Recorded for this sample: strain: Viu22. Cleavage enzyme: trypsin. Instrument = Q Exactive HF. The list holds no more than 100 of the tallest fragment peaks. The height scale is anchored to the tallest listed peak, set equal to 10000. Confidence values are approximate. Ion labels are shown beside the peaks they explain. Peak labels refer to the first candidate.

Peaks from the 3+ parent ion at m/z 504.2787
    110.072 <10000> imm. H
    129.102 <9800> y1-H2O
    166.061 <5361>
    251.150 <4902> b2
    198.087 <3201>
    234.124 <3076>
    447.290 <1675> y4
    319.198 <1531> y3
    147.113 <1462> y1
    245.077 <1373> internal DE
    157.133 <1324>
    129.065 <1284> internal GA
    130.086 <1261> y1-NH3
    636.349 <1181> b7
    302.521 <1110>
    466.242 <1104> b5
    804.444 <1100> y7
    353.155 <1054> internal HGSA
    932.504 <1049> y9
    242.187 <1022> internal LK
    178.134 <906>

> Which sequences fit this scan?
1) IHGSALGADELKATK, 0.99

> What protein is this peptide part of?
Transketolase (tktA, A0A4Y3QP12, Microbacterium testaceum), residues 275 to 289 (other genes whose proteins hold it: 2).

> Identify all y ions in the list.
y1, y3, y4, y7 and y9.

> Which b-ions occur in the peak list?
b2, b5 and b7.

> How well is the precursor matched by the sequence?
The expected m/z is 504.2790, making the error -0.6 ppm.